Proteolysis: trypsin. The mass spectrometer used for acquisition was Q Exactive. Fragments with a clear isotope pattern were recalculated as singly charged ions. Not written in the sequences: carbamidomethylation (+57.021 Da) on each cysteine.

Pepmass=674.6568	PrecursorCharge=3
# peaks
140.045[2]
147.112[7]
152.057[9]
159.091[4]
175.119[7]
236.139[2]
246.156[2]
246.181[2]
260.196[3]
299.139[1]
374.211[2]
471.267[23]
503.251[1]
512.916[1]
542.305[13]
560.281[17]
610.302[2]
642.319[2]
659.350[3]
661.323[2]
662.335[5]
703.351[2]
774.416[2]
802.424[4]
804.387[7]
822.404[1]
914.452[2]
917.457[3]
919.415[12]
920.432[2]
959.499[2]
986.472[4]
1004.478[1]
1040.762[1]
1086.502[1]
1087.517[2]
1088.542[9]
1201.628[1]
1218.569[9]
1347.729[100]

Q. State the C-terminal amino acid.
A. R, arginine.

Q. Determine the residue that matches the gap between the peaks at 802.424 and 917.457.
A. Peak-to-peak difference 115.033; matches aspartate (D), residue mass 115.027.

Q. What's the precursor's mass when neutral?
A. It comes to 2020.949 Da, via (m/z − 1.00728) × 3.

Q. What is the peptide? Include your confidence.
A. VRNFGEVDSVDMMAPGAAR
Conf.: confident, 99%

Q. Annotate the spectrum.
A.
y1 175.119
y5^2 236.139
y2 246.156
y4 374.211
y5 471.267
y6 542.305
b6 703.351
b7 802.424
y8 804.387
b8 917.457
y9 919.415
b9-H2O 986.472
b9 1004.478
y11-H2O 1087.517
b11 1218.569

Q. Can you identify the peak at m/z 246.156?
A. m/z 246.156 is assigned as y2, that is, the last 2 residues (AR), charge 1+.

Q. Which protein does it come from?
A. RRM domain-containing protein (sup-46, Q9XVS2), residues 405 to 423.